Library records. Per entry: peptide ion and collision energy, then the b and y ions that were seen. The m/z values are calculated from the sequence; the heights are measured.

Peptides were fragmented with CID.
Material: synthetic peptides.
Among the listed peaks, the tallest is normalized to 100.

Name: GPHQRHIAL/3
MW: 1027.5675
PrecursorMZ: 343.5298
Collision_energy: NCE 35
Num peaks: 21
132.102 14 y1
155.081 2 b2
203.139 6 y2
210.603 1 b4^2
227.145 1 y4^2
288.654 1 b5^2
292.140 13 b3
305.195 1 y5^2
316.223 1 y3
357.183 6 b6^2
369.224 2 y6^2
413.725 17 b7^2
420.199 1 b4
437.754 13 y7^2
449.244 100 b8^2
453.282 1 y4
486.280 1 y8^2
576.300 1 b5
609.383 1 y5
713.359 1 b6
737.442 1 y6

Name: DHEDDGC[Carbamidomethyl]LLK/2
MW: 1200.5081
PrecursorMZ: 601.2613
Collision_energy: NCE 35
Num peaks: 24
253.093 58 b2
260.197 6 y2
306.598 1 b5^2
335.109 1 b6^2
353.184 1 y6^2
373.281 4 y3
382.136 22 b3
415.125 1 b7^2
471.667 1 b8^2
475.218 1 y8^2
497.163 13 b4
528.209 1 b9^2
533.312 2 y4
543.748 79 y9^2
590.333 29 y5
612.190 15 b5
669.211 2 b6
705.360 22 y6
820.387 53 y7
829.242 8 b7
942.326 17 b8
949.430 100 y8
1055.410 21 b9
1086.488 1 y9

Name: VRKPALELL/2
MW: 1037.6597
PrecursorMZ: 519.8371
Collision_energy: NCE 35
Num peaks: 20
241.166 1 b4^2
245.186 6 y2
256.177 4 b2
276.684 1 b5^2
333.227 8 b6^2
384.272 12 b3
392.252 1 y7^2
397.748 21 b7^2
454.290 100 b8^2
470.303 1 y8^2
481.325 1 b4
487.313 1 y4
552.362 5 b5
558.350 1 y5
655.403 2 y6
665.446 17 b6
783.497 2 y7
794.488 19 b7
907.572 2 b8
939.599 1 y8

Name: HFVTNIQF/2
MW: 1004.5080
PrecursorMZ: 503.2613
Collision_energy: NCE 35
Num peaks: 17
166.086 18 y1
243.129 1 b4^2
285.135 1 b2
294.145 22 y2
300.150 1 b5^2
356.692 100 b6^2
384.203 4 b3
407.229 5 y3
420.722 84 b7^2
485.251 9 b4
521.272 1 y4
599.294 47 b5
622.320 2 y5
712.378 61 b6
721.388 1 y6
840.436 78 b7
868.456 1 y7

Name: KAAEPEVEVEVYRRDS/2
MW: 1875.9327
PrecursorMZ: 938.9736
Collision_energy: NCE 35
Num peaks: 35
377.178 1 y3
400.219 2 b4
477.251 1 b9^2
497.272 1 b5
512.265 1 y8^2
533.279 1 y4
591.306 3 b11^2
626.314 4 b6
626.320 4 y10^2
672.838 1 b12^2
696.342 4 y5
725.383 1 b7
739.368 32 y12^2
750.888 1 b13^2
795.411 5 y6
803.889 3 y13^2
828.939 10 b14^2
839.408 6 y14^2
854.425 5 b8
874.926 7 y15^2
886.452 100 b15^2
924.453 1 y7
953.494 1 b9
1023.522 4 y8
1082.536 4 b10
1152.564 1 y9
1181.605 1 b11
1251.633 2 y10
1344.668 1 b12
1380.675 1 y11
1477.728 3 y12
1500.769 2 b13
1606.771 1 y13
1656.870 1 b14
1748.845 1 y15

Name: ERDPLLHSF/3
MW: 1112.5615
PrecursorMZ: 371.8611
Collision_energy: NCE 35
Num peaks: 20
166.086 11 y1
201.093 1 b3^2
249.619 2 b4^2
252.134 3 y4^2
253.118 2 y2
286.151 3 b2
306.161 11 b5^2
308.676 2 y5^2
357.203 9 y6^2
362.703 39 b6^2
390.177 5 y3
401.178 3 b3
431.233 2 b7^2
474.749 23 b8^2
492.767 1 y8^2
498.231 7 b4
503.261 100 y4
611.315 1 b5
616.345 1 y5
713.398 1 y6

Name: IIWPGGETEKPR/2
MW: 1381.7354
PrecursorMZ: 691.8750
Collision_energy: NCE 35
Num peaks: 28
227.175 3 b2
272.172 3 y2
380.203 1 y6^2
400.267 3 y3
408.714 1 y7^2
413.255 5 b3
437.225 2 y8^2
485.751 42 y9^2
510.307 1 b4
529.309 1 y4
556.293 1 b10^2
567.329 1 b5
578.791 100 y10^2
604.819 1 b11^2
624.350 1 b6
630.357 3 y5
635.333 4 y11^2
753.393 1 b7
759.400 1 y6
816.421 2 y7
854.441 1 b8
873.442 6 y8
970.495 66 y9
983.483 2 b9
1111.578 1 b10
1156.575 7 y10
1208.631 1 b11
1269.659 1 y11

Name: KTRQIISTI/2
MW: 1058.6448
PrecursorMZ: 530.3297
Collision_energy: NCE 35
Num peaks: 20
230.150 1 b2
233.150 18 y2
257.658 1 b4^2
314.200 3 b5^2
320.182 10 y3
370.742 31 b6^2
386.251 3 b3
414.259 19 b7^2
433.266 10 y4
464.782 100 b8^2
466.282 5 y8^2
514.310 4 b4
546.350 1 y5
627.394 23 b5
674.408 1 y6
740.478 76 b6
827.510 17 b7
830.509 5 y7
928.557 4 b8
931.557 18 y8

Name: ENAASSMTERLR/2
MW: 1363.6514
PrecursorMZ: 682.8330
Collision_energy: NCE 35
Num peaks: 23
244.093 3 b2
288.203 5 y2
315.130 2 b3
386.167 2 b4
403.221 1 y6^2
444.304 10 y3
446.737 5 y7^2
490.253 3 y8^2
525.772 4 y9^2
539.235 2 b10^2
561.290 5 y10^2
573.347 1 y4
595.777 12 b11^2
618.312 42 y11^2
674.394 100 y5
805.435 1 y6
892.467 1 y7
921.362 3 b9
979.499 2 y8
1050.536 1 y9
1077.463 6 b10
1190.547 8 b11
1235.616 2 y11

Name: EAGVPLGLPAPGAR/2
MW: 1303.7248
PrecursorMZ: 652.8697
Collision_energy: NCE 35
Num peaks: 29
201.087 1 b2
246.156 1 y2
258.108 3 b3
303.178 1 y3
341.206 1 y7^2
357.177 20 b4
369.716 1 y8^2
400.230 7 y4
426.259 2 y9^2
454.230 1 b5
471.267 1 y5
474.785 56 y10^2
524.319 6 y11^2
567.314 9 b6
568.320 35 y6
588.348 6 y13^2
624.335 18 b7
681.404 2 y7
737.419 14 b8
738.426 21 y8
834.472 2 b9
851.510 2 y9
905.509 6 b10
948.562 100 y10
1002.562 1 b11
1047.631 1 y11
1059.583 2 b12
1130.620 1 b13
1175.690 1 y13

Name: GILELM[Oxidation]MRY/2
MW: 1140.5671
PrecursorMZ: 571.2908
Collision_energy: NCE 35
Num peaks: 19
171.113 3 b2
182.081 15 y1
284.197 14 b3
308.633 1 y4^2
338.182 16 y2
365.175 2 y5^2
413.239 13 b4
469.223 26 y3
480.754 100 b8^2
486.238 95 y7^2
526.324 15 b5
542.780 12 y8^2
616.258 34 y4
673.359 15 b6
729.342 44 y5
804.399 10 b7
858.385 39 y6
960.501 40 b8
971.469 18 y7

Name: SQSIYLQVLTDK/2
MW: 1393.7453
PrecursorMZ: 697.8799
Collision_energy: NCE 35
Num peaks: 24
216.098 12 b2
262.140 5 y2
303.130 7 b3
352.203 3 y6^2
363.187 38 y3
416.214 5 b4
476.271 21 y4
490.277 3 y8^2
546.819 1 y9^2
575.340 16 y5
579.277 6 b5
590.335 2 y10^2
654.364 3 y11^2
692.361 1 b6
703.398 6 y6
816.483 34 y7
820.420 7 b7
919.488 16 b8
979.546 100 y8
1032.572 37 b9
1092.630 23 y9
1133.620 6 b10
1179.662 68 y10
1248.647 5 b11